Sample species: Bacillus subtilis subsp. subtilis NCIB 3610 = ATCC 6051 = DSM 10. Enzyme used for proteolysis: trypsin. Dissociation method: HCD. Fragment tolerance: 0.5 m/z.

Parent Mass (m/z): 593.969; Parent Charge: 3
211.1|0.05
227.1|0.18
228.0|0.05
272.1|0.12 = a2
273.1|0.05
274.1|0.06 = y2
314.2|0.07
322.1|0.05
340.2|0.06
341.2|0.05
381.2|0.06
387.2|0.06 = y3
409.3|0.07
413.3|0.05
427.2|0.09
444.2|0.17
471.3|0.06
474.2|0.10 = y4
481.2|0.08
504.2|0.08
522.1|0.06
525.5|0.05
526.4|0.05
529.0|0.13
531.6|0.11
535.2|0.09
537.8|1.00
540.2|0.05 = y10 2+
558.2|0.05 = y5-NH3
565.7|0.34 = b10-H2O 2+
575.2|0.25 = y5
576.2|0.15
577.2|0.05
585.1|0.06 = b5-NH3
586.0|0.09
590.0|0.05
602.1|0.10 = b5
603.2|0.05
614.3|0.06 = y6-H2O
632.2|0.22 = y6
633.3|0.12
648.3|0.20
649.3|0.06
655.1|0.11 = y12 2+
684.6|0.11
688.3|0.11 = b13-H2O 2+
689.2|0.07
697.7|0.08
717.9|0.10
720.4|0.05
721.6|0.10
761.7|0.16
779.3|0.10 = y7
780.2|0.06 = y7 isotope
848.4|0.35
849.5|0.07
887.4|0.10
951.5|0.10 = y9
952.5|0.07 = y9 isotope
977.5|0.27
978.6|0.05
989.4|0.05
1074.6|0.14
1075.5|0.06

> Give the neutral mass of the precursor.
Result 1778.885 Da; calc: (m/z − 1.00728) × 3.

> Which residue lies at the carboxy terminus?
It is arginine (R).

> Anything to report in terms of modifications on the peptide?
No, none.

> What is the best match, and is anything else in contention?
WLGNMVQGDFGTSIVR
Certainty: 0.99